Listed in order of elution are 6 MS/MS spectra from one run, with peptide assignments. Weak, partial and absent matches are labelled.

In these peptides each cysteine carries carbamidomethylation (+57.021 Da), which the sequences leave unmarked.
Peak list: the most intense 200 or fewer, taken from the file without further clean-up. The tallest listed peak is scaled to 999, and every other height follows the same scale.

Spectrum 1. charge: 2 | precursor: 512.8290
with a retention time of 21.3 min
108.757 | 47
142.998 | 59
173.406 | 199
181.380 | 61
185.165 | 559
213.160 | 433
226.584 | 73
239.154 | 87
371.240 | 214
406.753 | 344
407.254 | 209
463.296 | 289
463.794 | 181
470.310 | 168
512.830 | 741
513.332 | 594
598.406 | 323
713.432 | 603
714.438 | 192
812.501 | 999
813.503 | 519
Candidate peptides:
1. VIVDKVPVR [0.99]
Assignments: 812.501 [y7], 512.830 [p²⁺], 713.432 [y6], 513.332 [p²⁺ isotope], 185.165 [a2], 813.503 [y7 isotope], 213.160 [b2], 406.753 [y7²⁺], 598.406 [y5], 463.296 [y8²⁺], 371.240 [y3], 407.254 [y7²⁺ isotope], 714.438 [y6 isotope], 463.794 [y8²⁺ isotope], 470.310 [y4]

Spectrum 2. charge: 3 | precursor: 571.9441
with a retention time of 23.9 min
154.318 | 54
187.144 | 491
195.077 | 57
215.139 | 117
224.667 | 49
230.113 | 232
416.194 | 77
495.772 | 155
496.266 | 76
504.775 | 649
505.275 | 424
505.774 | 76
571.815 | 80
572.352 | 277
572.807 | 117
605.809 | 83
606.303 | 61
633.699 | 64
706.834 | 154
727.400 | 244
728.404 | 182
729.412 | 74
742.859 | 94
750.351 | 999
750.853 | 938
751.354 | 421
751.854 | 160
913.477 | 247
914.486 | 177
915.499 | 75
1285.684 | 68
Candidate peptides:
1. TLSSDSDW[Oxidation]RYVNVR [0.35]
Assignments: 750.351 [y12²⁺], 750.853 [y12²⁺ isotope], 504.775 [y7²⁺], 187.144 [a2], 505.275 [y7²⁺ isotope], 751.354 [y12²⁺ 2nd isotope], 751.854 [y12²⁺ 3rd isotope], 706.834 [y11²⁺], 215.139 [b2], 605.809 [y9²⁺], 505.774 [y7²⁺ 2nd isotope], 496.266 [y7-NH3²⁺]

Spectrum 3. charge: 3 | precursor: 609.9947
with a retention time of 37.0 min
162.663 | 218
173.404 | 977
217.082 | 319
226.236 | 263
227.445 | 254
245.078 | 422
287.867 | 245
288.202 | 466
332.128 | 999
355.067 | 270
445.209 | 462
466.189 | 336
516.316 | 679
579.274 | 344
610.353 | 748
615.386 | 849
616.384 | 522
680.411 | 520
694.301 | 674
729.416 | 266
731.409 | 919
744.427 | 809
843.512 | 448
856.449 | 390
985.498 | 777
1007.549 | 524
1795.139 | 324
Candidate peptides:
1. DELAKEGIEVEVIDLR [0.90]
Assignments: 615.386 [y5], 744.427 [y6], 985.498 [b9], 516.316 [y4], 616.384 [y5 isotope], 288.202 [y2], 843.512 [y7], 245.078 [b2], 856.449 [b8], 217.082 [a2]

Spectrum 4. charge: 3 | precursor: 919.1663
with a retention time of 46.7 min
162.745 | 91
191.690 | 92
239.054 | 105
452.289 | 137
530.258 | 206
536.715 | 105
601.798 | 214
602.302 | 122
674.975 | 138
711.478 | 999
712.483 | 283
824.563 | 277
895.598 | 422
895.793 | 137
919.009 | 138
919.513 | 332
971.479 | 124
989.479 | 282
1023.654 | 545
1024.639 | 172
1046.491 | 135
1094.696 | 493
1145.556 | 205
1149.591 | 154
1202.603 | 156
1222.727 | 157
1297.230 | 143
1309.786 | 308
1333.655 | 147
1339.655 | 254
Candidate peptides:
1. SSQQVLM[Oxidation]QAGVGMLSQAQALPQLILK [0.90]
Assignments: 711.478 [y6], 1023.654 [y9], 1094.696 [y10], 895.598 [y8], 1309.786 [y12], 712.483 [y6 isotope], 989.479 [b9], 824.563 [y7], 530.258 [b5], 1145.556 [b11], 1202.603 [b12], 452.289 [internal LPQL], 1046.491 [b10], 971.479 [b9-H2O]

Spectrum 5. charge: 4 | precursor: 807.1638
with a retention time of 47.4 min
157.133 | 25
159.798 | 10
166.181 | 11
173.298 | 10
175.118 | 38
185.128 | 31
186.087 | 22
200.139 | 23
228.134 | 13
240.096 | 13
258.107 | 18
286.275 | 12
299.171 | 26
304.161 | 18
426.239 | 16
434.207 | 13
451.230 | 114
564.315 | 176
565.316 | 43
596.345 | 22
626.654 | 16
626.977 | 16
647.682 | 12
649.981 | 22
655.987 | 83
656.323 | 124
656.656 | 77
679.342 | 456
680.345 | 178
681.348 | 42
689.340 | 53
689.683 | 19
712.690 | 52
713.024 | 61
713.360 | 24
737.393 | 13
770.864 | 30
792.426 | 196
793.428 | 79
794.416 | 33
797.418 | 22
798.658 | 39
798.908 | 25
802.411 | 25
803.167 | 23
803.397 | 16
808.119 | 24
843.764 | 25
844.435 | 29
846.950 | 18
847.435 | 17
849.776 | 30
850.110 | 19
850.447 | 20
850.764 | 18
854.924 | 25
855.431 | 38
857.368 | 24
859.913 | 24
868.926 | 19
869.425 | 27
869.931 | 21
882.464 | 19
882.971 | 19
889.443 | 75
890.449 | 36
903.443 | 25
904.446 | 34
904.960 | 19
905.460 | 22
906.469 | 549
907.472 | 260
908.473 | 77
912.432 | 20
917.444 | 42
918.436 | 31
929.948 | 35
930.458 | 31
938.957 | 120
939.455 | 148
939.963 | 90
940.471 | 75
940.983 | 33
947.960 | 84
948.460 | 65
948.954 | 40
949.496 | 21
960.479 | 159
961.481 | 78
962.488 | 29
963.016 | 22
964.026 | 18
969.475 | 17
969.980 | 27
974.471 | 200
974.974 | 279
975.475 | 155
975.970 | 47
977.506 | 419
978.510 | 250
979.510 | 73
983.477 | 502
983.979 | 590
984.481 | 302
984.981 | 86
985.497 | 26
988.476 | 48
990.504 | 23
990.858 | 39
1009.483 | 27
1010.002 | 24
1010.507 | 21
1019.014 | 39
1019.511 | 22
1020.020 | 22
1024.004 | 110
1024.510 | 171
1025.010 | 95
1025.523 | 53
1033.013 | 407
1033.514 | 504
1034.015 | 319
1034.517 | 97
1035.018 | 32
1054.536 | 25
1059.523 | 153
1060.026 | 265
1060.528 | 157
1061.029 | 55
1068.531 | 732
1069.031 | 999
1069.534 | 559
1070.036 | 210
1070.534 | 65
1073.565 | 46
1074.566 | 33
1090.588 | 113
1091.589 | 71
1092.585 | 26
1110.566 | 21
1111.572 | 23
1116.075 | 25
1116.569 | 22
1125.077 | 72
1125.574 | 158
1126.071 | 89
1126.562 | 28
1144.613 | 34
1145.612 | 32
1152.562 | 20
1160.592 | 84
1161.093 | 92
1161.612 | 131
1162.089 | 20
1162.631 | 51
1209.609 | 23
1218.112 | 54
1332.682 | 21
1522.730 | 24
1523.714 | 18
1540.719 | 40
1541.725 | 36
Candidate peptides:
1. EQN[Deamidated]SFLHGITFAGHPVSAAVALANLDIFER [0.85]
2. EQ[Deamidated]NSFLHGITFAGHPVSAAVALANLDIFER [0.05]
Assignments for the first candidate: 1069.031 [b21²⁺ isotope], 1068.531 [b21²⁺], 983.979 [b19²⁺ isotope], 1069.534 [b21²⁺ 2nd isotope], 906.469 [y7], 1033.514 [b20²⁺ isotope], 983.477 [b19²⁺], 679.342 [y5], 977.506 [y8], 1033.013 [b20²⁺], 1034.015 [b20²⁺ 2nd isotope], 984.481 [b19²⁺ 2nd isotope], 974.974 [b19-H2O²⁺ isotope], 1060.026 [b21-NH3²⁺], 907.472 [y7 isotope], 978.510 [y8 isotope], 1070.036 [b21²⁺ 3rd isotope], 974.471 [b19-H2O²⁺], 792.426 [y6], 680.345 [y5 isotope], 564.315 [y4], 1024.510 [b20-H2O²⁺ isotope], 960.479 [y8-NH3], 1125.574 [b22²⁺ isotope], 1060.528 [b21-NH3²⁺ isotope], 975.475 [b19-H2O²⁺ 2nd isotope], 1059.523 [b21-H2O²⁺], 939.455 [b18-H2O²⁺ isotope], 656.323 [b19³⁺ isotope], 938.957 [b18-H2O²⁺], 451.230 [y3], 1090.588 [y9], 1024.004 [b20-H2O²⁺], 1034.517 [b20²⁺ 3rd isotope], 1025.010 [b20-H2O²⁺ 2nd isotope], 1161.093 [b23²⁺ isotope], 939.963 [b18-H2O²⁺ 2nd isotope], 1126.071 [b22²⁺ 2nd isotope], 984.981 [b19²⁺ 3rd isotope], 947.960 [b18²⁺], 1160.592 [b23²⁺], 655.987 [b19³⁺], 793.428 [y6 isotope], 961.481 [y8-NH3 isotope], 908.473 [y7 2nd isotope], 656.656 [b19³⁺ 2nd isotope], 940.471 [b18-H2O²⁺ 3rd isotope], 889.443 [y7-NH3], 979.510 [y8 2nd isotope], 1125.077 [b22²⁺], 1091.589 [y9 isotope], 948.460 [b18²⁺ isotope], 713.024 [b21³⁺ isotope], 1061.029 [b21-NH3²⁺ 2nd isotope], 712.690 [b21³⁺], 975.970 [b19-H2O²⁺ 3rd isotope], 1073.565 [y9-NH3], 565.316 [y4 isotope], 681.348 [y5 2nd isotope], 948.954 [b18²⁺ 2nd isotope], 1540.719 [b14], 175.118 [y1], 1541.725 [b14 isotope], 890.449 [y7-NH3 isotope], 1074.566 [y9-NH3 isotope], 185.128 [internal AL], 849.776 [b25³⁺], 770.864 [b14²⁺], 962.488 [y8-NH3 2nd isotope], 869.425 [b16²⁺ isotope], 1009.483 [b9-H2O], 299.171 [internal LAN], 1092.585 [y9 2nd isotope], 157.133 [internal AL-CO], 903.443 [b17-H2O²⁺], 1116.075 [b22-H2O²⁺], 713.360 [b21³⁺ 2nd isotope], 859.913 [b16-H2O²⁺], 200.139 [internal NL-CO], 186.087 [internal AN], 1116.569 [b22-H2O²⁺ isotope], 869.931 [b16²⁺ 2nd isotope], 850.447 [b25³⁺ 2nd isotope], 912.432 [b17²⁺], 868.926 [b16²⁺], 850.110 [b25³⁺ isotope], 258.107 [b2], 304.161 [y2], 426.239 [internal PVSAA], 228.134 [internal NL], 434.207 [y3-NH3], 240.096 [b2-H2O]

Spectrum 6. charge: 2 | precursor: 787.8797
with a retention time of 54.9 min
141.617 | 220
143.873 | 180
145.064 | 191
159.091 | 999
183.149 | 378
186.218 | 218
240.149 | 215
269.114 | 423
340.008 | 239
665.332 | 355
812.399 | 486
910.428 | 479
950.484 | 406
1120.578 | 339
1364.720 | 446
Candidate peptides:
1. QASELAYFPLWSY [0.90]
Assignments: 159.091 [Imm-W], 812.399 [y6], 910.428 [b8], 269.114 [y2], 665.332 [y5], 1120.578 [b10]

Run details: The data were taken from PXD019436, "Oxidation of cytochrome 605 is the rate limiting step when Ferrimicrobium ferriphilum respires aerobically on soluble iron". The sample under study is from Ferrimicrobium acidiphilum DSM 19497. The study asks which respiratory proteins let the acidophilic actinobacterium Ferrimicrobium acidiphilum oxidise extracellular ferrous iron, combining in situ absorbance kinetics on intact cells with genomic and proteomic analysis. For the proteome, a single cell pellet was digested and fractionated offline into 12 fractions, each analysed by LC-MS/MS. Sample conditions: strain: DSM 19497; material: cells. The digestion used trypsin. Fragmentation by HCD; spectra measured on Orbitrap Fusion.